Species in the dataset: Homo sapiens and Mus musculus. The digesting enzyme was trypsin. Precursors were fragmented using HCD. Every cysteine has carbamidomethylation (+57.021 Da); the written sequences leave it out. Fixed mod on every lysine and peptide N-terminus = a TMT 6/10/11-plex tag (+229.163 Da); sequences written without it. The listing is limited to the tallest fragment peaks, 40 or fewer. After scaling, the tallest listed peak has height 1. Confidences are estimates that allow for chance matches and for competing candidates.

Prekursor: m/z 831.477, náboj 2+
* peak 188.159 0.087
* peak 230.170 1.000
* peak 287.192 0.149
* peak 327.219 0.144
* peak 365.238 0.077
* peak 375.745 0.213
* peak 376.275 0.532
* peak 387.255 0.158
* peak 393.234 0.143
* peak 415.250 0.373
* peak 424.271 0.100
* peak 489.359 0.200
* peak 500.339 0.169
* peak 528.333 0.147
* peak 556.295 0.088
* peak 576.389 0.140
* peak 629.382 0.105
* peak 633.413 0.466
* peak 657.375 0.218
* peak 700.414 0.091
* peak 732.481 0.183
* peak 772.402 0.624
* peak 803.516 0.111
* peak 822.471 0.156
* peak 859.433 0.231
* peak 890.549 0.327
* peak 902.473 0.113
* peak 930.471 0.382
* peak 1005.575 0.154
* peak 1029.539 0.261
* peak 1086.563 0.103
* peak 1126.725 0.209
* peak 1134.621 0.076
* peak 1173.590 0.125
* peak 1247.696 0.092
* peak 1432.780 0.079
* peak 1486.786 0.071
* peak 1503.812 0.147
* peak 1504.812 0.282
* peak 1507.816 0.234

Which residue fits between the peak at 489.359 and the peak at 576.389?
Subtraction gives 87.030, which matches the residue mass of serine (S) (87.032).

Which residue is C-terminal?
Lysine, symbol K.

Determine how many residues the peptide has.
Number of residues: 12.

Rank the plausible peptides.
GQLEDSAVGSLK [99%]

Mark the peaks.
* 230.170 = tag ion
* 772.402 = b5
* 376.275 = y1
* 633.413 = y4
* 930.471 = b7
* 415.250 = b2
* 890.549 = y7
* 1029.539 = b8
* 859.433 = b6
* 657.375 = b4
* 489.359 = y2
* 732.481 = y5
* 500.339 = a3
* 387.255 = a2
* 822.471 = parent-H2O^2+
* 1005.575 = y8
* 287.192 = b1
* 528.333 = b3
* 576.389 = y3
* 1173.590 = b10
* 902.473 = a7
* 803.516 = y6
* 629.382 = a4
* 1086.563 = b9
* 1247.696 = y10
* 1134.621 = y9

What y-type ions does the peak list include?
y1, y2, y3, y4, y5, y6, y7, y8, y9 and y10.

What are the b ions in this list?
b1, b2, b3, b4, b5, b6, b7, b8, b9 and b10.

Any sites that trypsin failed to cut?
The peptide contains none.